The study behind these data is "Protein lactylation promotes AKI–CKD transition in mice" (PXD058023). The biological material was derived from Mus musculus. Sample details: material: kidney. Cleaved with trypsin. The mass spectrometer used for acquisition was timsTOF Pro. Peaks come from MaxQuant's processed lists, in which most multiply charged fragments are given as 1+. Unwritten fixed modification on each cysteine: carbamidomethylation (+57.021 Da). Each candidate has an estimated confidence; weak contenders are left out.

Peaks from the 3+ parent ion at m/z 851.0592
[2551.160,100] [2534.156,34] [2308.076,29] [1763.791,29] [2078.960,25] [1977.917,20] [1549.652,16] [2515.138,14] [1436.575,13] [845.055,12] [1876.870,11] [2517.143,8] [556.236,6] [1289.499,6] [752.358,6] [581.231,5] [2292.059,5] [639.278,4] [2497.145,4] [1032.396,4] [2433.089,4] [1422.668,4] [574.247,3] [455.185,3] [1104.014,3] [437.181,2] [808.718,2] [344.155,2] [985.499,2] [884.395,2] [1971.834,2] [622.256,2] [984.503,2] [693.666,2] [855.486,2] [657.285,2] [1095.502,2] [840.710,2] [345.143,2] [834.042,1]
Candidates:
1. ENTQTTIK(hib)LFQECCPHSTDR: very likely
Formula: C105H167N31O39S2
Matched intensity: 75%
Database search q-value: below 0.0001
Protein's organism: Mus musculus
Measured neutral mass: 2550.156 Da
Order taken from the database: E1-N2, C13-R20
Identified fragments:
344.155 → int NTQ
345.143 → b(3)
455.185 → b(4)-H2O
556.236 → b(5)-H2O
574.247 → b(5)
581.231 → y(9)++
657.285 → b(6)-H2O
845.055 → p-H2O+++
984.503 → b(8)-H2O
985.499 → b(8)-H2O isotope
1032.396 → y(8)
1095.502 → y(17)-NH3++
1104.014 → y(17)++
1289.499 → y(10)
1436.575 → y(11)
1549.652 → y(12)
1763.791 → y(13)
1876.870 → y(14)
1977.917 → y(15)
2078.960 → y(16)
2308.076 → y(18)
2551.160 → p